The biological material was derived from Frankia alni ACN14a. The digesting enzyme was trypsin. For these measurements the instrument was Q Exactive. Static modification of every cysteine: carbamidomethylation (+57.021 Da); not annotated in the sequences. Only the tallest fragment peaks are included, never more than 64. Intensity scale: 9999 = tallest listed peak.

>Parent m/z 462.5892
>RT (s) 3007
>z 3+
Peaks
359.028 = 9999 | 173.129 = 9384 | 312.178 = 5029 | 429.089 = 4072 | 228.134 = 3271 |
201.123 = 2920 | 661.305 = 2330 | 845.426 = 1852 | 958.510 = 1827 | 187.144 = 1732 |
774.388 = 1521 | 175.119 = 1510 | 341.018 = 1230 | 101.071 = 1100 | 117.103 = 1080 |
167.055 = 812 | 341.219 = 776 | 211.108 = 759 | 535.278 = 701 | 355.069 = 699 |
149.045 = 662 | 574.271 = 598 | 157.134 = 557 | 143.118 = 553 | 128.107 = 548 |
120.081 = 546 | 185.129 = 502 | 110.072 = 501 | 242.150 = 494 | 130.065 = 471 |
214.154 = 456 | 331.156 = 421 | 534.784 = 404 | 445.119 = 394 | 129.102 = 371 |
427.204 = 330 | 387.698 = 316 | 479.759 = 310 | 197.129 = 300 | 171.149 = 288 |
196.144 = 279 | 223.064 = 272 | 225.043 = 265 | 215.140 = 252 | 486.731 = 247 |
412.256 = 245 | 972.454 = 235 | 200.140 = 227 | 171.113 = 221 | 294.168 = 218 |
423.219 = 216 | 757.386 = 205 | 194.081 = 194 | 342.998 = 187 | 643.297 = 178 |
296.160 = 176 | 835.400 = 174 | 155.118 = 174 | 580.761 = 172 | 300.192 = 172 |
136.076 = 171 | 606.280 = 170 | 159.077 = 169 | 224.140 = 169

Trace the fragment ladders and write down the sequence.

The precursor ion at m/z 462.5892 carries charge 3+, so its neutral mass is 1384.746 Da.

y series, C-terminal residue first, counted from water plus a proton (19.018):
y1 175.119: +156.101 = R
y2 312.178: +137.059 = H
y3 427.204: +115.026 = D
y4 574.271: +147.067 = F
y5 661.305: +87.034 = S
y6 774.388: +113.083 = L/I
y7 845.426: +71.038 = A
y8 958.510: +113.084 = L/I
Gap between the last y ion and the whole peptide (MH+): 427.24 = unidentified residues

b series, reading in from the N-terminus, initial value a proton (1.007):
b2 201.123: +200.116 = a mass that would fit L/I + S, or T + V
b3 300.192: +99.069 = V

Between the cleavages of b 300.192 and y 958.510, by the precursor mass: 128.06 = Q

Partial sequence: [gap 200.116]VQLALSFDHR. Each L may be isoleucine.

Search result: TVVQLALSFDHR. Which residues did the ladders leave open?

200.116 = TV (calculated 200.116)
Its calculated mass is 1384.746 Da, and the precursor gives 1384.746.

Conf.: 99%
Interpreted peaks: 173.13 [a2], 312.18 [y2], 228.13 [int VQ], 201.12 [b2], 661.31 [y5], 845.43 [y7], 958.51 [y8], 774.39 [y6], 175.12 [y1], 101.07 [immonium Q], 341.22 [int VQL], 535.28 [y9-NH3++], 574.27 [y4], 157.13 [int LA-CO], 120.08 [immonium F], 185.13 [int LA], 110.07 [immonium H], 242.15 [int QL], 214.15 [int QL-CO], 331.16 [y5++], 534.78 [y9-H2O++], 427.20 [y3], 387.70 [y6++], 479.76 [y8++], 412.26 [int VQLA], 200.14 [int VQ-CO], 294.17 [y2-H2O], 423.22 [y7++], 643.30 [y5-H2O], 300.19 [b3]